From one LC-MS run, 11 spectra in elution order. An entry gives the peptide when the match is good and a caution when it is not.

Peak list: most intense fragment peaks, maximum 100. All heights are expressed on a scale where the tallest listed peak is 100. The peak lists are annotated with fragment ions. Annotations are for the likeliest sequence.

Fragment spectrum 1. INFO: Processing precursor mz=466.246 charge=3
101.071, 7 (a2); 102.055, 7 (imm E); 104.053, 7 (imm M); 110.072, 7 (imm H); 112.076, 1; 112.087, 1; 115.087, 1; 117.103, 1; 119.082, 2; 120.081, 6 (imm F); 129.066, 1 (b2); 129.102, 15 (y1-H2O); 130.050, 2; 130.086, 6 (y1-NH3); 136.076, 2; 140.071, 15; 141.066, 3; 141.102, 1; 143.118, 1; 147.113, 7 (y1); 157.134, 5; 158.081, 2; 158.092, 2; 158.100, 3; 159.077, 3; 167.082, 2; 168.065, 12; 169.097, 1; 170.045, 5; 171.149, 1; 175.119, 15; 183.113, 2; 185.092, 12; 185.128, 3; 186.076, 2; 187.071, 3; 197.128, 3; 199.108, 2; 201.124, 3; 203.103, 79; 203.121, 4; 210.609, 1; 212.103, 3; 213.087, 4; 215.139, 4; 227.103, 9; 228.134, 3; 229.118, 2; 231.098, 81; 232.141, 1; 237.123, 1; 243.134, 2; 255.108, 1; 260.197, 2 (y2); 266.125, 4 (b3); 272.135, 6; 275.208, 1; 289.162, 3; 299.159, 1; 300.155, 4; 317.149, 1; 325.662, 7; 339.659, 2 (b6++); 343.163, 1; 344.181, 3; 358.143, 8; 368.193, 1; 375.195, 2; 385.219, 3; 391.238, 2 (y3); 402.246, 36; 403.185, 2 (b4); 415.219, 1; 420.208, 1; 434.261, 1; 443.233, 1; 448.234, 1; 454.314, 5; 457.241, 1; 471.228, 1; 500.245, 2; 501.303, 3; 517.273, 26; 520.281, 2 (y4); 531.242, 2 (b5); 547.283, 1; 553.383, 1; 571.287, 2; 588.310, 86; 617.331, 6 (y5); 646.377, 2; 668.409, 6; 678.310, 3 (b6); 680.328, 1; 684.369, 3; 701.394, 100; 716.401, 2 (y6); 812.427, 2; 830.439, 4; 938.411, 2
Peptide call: AGHHQFVPEMIK as its M+3 isotope [probable, 90%]
Modified residues: none
Elemental formula: C63H96N18O16S
Explained intensity: 12%
Species: Dicentrarchus labrax

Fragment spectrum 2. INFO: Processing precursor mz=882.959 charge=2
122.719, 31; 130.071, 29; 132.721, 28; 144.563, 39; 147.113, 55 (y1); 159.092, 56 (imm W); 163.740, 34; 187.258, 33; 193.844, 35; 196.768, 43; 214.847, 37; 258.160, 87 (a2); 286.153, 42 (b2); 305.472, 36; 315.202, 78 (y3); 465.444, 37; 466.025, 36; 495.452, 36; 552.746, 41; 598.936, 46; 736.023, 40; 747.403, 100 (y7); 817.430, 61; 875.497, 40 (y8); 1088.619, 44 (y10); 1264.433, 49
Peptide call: WVQDFNVKPYATPAK as its M+1 isotope [probable, 90%]
Modified residues: none
Elemental formula: C84H122N20O22
Explained intensity: 42%
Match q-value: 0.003

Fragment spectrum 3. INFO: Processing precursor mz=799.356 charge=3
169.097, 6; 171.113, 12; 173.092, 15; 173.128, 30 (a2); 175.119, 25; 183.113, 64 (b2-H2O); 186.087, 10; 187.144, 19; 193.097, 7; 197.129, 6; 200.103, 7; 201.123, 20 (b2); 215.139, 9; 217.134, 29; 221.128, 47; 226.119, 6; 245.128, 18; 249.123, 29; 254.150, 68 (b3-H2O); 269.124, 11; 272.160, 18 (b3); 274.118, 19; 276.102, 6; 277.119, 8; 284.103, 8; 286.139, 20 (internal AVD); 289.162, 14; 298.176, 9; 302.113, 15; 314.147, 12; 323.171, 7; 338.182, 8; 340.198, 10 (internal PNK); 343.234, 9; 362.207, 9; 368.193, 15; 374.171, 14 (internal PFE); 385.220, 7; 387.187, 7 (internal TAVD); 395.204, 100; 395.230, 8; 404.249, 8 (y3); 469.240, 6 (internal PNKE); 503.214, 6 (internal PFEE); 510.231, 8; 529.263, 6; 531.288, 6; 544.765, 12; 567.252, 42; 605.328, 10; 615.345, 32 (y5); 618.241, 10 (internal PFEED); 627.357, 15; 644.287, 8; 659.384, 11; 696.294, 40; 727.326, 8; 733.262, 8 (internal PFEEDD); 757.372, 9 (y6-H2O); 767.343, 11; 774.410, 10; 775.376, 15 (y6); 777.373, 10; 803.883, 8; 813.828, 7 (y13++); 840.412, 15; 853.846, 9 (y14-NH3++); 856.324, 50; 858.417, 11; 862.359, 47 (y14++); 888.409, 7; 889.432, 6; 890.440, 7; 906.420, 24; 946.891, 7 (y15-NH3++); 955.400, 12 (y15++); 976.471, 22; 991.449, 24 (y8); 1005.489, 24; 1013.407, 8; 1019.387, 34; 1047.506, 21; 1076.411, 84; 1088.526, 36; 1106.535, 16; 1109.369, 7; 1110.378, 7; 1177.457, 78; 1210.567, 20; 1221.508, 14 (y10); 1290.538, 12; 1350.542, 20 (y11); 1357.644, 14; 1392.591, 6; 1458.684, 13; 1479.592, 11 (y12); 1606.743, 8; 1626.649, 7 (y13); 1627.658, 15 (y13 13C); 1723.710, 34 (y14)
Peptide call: VTAVDWPFEEDDSEC(+57.02)PNKEK as its M+1 isotope [confident, 99%]
Modified residues: carbamidomethylation on C15
Elemental formula: C103H151N25O39S
Explained intensity: 31%
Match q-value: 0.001
Species: Dicentrarchus labrax
Probable co-eluting peptide: TFLKDGDEVTITGYC(+57.02)EGDGYR (3+), giving y1 = 175.12 | b2 = 249.12 | y2 = 338.18 | b3 = 362.21 | y3 = 395.20 | y4 = 510.23 | y5 = 567.25 | b5 = 605.33 | y6 = 696.29 | b7 = 777.37 | y7 = 856.32 | b8 = 906.42 | b9 = 1005.49 | y8 = 1019.39 | y9 = 1076.41 | b10 = 1106.54 | y10 = 1177.46 | y11 = 1290.54

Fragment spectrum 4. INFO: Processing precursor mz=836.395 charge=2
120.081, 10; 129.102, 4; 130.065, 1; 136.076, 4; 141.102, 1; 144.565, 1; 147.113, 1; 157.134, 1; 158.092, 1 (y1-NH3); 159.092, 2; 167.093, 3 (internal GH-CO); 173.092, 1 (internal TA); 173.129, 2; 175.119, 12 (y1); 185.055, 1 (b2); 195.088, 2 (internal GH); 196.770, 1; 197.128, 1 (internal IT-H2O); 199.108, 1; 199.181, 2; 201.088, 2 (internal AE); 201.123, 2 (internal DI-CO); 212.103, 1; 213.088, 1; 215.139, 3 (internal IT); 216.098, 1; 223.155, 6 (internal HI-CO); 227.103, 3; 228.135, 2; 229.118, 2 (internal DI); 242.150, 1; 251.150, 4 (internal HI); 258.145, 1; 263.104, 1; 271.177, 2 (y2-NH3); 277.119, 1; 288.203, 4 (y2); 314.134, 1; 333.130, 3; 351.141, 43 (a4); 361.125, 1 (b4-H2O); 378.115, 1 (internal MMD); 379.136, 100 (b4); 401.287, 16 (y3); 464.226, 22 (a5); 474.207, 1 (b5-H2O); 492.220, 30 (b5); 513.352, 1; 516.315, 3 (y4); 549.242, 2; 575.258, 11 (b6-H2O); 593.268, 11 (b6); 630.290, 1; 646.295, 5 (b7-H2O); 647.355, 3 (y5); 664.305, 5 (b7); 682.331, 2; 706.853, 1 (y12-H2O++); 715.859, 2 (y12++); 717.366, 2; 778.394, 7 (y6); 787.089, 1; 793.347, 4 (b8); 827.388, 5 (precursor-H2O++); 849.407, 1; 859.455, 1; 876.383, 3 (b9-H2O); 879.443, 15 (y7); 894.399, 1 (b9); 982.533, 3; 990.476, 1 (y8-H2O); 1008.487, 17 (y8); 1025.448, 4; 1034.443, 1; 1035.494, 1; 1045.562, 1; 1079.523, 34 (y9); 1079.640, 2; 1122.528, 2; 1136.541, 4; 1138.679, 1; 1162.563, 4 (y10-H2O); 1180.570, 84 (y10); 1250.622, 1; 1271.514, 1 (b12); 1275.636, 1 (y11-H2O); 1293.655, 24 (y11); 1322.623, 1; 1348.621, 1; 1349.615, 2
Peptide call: SN(-17.03)GHITAETMMDILR [likely, 70%]

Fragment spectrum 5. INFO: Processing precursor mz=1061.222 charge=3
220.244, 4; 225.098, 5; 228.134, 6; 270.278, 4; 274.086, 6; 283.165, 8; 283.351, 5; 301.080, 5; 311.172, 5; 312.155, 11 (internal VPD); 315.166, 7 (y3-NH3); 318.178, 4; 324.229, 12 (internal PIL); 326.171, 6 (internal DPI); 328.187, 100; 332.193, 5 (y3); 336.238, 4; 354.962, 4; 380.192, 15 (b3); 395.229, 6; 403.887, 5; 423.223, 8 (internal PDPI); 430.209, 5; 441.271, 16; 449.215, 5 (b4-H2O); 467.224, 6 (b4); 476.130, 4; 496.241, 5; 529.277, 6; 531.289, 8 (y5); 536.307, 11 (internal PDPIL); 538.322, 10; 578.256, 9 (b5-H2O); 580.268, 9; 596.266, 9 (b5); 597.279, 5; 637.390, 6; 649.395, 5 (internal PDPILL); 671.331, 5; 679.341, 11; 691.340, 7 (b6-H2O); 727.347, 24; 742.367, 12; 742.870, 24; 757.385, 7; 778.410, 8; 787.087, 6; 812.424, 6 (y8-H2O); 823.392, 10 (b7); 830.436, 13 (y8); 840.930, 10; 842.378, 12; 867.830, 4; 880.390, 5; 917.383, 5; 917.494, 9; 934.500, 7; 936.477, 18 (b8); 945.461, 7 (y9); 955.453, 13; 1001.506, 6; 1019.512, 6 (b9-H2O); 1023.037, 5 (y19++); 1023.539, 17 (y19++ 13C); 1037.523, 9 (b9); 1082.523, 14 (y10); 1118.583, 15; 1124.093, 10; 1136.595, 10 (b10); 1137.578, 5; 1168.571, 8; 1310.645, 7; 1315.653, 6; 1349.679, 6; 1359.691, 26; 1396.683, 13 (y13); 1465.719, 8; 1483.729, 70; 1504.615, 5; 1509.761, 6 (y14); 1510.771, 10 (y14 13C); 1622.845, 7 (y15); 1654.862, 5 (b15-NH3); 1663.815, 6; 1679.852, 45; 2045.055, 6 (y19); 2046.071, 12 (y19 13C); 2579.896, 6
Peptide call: EIHSEINLTVPDPILLSNLHDGLEAQNAK as its M+1 isotope [probable, 90%]; or EIHSEINLTVPDPILLSN(+0.98)LHDGLEAQNAK [unlikely, 5%]
Either deamidation, or the instrument picked a heavier isotope.
Modified residues: none
Elemental formula: C139H226N38O47
Explained intensity: 32%
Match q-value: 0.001
Species: Dicentrarchus labrax

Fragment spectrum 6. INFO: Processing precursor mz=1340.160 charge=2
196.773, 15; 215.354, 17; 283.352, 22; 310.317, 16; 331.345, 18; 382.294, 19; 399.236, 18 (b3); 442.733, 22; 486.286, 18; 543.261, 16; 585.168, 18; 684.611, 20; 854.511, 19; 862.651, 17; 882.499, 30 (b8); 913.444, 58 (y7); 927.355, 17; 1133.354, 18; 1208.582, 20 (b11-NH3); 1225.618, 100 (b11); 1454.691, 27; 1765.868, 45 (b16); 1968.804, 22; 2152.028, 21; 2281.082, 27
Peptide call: RLEAELGIPMDQVTPDEMTYLTR as its M+1 isotope [possible, 55%]; or RLEAELGIPMDQ(+0.98)VTPDEMTYLTR [unlikely, 5%]
Either deamidation, or the instrument picked a heavier isotope.

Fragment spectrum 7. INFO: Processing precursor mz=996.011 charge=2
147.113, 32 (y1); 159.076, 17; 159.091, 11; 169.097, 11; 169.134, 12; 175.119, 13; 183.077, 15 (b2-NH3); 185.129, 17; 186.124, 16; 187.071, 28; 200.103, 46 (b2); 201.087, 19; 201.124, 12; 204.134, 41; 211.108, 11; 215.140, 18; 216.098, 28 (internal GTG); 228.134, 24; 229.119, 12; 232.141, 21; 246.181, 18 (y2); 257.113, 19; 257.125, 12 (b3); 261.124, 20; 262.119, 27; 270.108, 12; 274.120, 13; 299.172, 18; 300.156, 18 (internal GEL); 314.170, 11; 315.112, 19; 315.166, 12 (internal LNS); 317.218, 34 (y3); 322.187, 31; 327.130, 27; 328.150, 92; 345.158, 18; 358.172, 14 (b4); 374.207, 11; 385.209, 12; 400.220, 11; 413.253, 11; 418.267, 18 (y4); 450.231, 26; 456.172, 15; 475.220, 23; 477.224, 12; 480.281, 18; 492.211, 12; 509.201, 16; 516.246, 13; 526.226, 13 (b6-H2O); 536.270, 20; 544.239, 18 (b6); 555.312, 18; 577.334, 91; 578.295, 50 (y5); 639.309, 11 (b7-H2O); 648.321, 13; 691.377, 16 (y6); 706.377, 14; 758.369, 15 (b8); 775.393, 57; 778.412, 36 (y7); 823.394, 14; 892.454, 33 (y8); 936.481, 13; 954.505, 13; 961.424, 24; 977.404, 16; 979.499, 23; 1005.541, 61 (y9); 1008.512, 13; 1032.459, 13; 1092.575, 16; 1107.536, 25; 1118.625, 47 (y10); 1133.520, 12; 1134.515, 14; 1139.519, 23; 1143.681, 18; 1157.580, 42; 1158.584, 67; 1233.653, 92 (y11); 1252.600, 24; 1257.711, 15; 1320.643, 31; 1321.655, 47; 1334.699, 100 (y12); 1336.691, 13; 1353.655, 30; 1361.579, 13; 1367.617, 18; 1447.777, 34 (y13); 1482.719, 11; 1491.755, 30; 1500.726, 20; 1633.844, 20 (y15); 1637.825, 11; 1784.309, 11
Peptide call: AQGTGELTN(+0.98)LLNSIC(+57.02)TAVK [confident, 99%]
Modified residues: deamidation on N9 and carbamidomethylation on C15
Elemental formula: C83H143N23O31S
Explained intensity: 33%
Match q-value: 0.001
Species: Dicentrarchus labrax

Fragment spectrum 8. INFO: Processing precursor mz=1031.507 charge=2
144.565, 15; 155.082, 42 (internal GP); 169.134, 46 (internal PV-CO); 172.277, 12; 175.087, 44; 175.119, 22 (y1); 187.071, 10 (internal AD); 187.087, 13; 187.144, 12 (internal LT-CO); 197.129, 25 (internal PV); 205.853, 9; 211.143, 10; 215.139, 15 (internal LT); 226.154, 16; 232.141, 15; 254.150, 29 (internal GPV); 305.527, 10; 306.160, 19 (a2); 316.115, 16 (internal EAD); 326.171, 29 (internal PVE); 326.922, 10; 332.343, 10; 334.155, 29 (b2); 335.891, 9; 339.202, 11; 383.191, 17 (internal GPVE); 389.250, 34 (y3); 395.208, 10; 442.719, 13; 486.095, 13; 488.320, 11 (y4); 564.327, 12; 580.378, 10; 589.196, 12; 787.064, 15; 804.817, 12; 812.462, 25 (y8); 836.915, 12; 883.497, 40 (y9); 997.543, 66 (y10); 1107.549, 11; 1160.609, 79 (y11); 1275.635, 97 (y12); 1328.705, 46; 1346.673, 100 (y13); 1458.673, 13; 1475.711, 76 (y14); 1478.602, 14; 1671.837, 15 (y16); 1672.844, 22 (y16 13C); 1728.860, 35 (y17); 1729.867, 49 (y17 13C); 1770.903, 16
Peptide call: FWGPVEADYNAN(-17.03)GGLVLTR [likely, 70%]

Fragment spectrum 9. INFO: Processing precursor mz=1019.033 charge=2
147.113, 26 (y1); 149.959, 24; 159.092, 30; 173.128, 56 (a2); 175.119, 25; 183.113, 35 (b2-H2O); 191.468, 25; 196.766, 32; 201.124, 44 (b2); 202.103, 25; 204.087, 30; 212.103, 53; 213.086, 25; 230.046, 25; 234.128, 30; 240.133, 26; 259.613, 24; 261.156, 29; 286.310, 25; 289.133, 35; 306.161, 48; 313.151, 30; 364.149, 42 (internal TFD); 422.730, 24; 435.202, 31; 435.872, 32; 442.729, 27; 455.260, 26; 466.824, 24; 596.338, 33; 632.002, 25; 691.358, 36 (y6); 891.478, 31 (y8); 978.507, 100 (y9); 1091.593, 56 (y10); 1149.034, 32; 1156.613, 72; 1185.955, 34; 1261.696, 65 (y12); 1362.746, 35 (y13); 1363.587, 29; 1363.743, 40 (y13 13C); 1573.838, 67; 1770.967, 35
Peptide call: VTFDPDTGLLSSLSNLETK [probable, 90%]
Modified residues: none
Elemental formula: C89H145N21O33
Explained intensity: 35%
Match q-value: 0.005

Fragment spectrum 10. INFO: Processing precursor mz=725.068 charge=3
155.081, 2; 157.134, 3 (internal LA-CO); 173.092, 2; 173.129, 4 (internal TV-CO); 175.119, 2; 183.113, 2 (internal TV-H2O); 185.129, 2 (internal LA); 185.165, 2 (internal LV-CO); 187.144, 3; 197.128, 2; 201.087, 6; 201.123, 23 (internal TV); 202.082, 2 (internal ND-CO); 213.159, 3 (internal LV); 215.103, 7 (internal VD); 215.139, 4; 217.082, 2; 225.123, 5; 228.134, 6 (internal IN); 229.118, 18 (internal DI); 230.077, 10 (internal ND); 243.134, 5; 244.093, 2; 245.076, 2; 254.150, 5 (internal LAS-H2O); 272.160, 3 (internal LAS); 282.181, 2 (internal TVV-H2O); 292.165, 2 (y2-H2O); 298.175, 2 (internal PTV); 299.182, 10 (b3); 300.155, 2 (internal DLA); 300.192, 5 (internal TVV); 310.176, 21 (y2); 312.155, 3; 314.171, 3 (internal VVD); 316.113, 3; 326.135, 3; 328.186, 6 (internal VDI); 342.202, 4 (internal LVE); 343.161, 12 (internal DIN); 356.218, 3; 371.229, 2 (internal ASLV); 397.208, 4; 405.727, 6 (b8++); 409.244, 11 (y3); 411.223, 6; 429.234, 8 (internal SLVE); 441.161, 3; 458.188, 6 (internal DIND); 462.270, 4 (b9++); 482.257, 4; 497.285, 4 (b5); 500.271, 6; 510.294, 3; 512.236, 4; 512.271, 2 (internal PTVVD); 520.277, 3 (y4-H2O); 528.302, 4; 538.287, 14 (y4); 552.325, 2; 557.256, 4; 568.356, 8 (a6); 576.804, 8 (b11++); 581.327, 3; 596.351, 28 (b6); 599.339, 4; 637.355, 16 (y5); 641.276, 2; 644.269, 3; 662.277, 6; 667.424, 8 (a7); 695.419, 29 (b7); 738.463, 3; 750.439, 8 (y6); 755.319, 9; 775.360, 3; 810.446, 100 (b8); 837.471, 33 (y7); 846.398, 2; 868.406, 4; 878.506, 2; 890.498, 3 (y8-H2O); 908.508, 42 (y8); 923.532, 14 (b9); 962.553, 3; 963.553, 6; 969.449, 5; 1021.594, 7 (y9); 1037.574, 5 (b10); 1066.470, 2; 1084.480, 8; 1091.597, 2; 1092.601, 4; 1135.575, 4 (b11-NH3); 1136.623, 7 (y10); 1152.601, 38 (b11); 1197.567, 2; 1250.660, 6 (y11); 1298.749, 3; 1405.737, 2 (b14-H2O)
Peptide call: AARPTVVDINDLASLVEVYK [confident, 99%]
Modified residues: none
Elemental formula: C97H161N25O31
Explained intensity: 78%
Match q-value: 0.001
Species: Dicentrarchus labrax
Cleavage: one end was not made by the enzyme

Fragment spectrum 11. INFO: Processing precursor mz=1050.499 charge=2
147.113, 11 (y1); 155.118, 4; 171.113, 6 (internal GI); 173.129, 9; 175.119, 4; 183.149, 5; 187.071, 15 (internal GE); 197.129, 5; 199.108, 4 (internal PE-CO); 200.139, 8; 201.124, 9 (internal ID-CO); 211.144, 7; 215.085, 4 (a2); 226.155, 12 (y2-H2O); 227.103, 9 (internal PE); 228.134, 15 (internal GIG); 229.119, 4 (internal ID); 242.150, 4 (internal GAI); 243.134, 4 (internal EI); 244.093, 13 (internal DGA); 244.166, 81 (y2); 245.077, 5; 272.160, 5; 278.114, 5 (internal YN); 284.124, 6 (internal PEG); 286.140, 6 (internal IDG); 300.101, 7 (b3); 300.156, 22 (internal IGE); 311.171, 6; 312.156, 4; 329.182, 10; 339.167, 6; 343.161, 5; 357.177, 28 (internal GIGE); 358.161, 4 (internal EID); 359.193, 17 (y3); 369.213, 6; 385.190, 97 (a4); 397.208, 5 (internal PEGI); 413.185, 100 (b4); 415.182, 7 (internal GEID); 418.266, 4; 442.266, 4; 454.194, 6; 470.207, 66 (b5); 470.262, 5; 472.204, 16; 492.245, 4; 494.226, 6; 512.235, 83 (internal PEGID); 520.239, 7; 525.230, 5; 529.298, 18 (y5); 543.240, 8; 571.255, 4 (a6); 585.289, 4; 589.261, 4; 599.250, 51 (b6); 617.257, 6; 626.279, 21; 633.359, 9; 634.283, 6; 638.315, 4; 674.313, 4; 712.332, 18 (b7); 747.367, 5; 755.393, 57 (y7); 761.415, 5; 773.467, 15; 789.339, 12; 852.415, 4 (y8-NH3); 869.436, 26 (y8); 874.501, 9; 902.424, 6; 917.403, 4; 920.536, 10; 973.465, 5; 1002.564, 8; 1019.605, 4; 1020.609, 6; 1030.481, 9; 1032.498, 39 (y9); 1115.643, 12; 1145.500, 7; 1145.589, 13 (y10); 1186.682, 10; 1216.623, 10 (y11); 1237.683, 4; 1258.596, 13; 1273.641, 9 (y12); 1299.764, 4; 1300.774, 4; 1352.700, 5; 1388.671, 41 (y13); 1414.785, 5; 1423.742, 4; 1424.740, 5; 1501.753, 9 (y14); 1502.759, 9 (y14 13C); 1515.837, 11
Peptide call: C(+39.99)VGIGEIDGAIYNPEGIDPK [likely, 70%]

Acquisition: Species sampled: Dicentrarchus labrax. Conditions of this sample: material: liver; time: 85 days of feeding. Proteins were proteolysed with trypsin. The instrument was Q Exactive.